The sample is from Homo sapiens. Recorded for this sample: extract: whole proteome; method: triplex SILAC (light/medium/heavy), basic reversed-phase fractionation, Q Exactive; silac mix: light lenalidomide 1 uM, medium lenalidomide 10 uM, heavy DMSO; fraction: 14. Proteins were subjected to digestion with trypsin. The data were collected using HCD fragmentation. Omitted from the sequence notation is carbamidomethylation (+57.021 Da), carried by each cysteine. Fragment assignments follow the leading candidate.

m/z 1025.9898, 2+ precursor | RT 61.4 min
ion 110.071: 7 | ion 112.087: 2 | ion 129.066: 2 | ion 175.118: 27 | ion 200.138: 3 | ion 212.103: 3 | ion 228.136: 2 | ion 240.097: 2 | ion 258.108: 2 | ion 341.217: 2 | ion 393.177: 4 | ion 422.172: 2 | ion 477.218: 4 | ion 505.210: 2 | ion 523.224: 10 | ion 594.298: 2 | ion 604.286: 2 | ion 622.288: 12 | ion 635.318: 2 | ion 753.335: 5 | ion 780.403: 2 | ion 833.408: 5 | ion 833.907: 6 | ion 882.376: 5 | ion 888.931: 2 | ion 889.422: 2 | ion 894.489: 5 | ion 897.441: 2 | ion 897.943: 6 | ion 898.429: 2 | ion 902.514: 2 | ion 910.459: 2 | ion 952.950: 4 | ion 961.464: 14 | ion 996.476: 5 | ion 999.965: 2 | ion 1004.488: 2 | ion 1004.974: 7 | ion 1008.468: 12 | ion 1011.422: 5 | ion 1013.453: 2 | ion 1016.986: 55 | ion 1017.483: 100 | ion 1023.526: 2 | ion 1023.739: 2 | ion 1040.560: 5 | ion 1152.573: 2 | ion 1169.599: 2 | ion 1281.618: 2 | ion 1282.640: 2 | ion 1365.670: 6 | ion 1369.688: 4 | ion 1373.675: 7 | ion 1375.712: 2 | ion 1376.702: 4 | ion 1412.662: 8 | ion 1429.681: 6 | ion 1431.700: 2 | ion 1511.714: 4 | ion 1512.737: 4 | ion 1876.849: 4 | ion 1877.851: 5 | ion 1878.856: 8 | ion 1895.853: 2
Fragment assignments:
mz,ion
110.071,imm. H
112.087,imm. R-NH3
175.118,y1
240.097,b2-H2O
258.108,b2
505.210,b4-H2O
523.224,b4
594.298,a5
604.286,b5-H2O
622.288,b5
635.318,y5-NH3
753.335,b6
780.403,y6
833.408,y13++
833.907,y13++ M+1
882.376,b7
888.931,y14-NH3++
897.441,y14++
910.459,y7-NH3
952.950,y15-NH3++
961.464,y15++
1011.422,b8
1016.986,precursor-H2O++
1017.483,precursor-NH3++
1023.526,y8-NH3
1040.560,y8
1152.573,y9-NH3
1169.599,y9
1281.618,y10-NH3
1412.662,y11-NH3
1429.681,y11
1511.714,y12-NH3
1876.849,b15
1877.851,b15 M+1
1878.856,b15 M+2
Rank 1: EQQHVMEELFQSSFRR, 99%
Modified residues: none
Elemental formula: C88H135N27O28S
From protein: DNA-dependent protein kinase catalytic subunit (PRKDC, P78527)
Protein positions: 1769-1784
Species: Homo sapiens
Precursor neutral mass: 2049.965 Da
Order not fixed by the main ion series: L9-F10, Q11-R15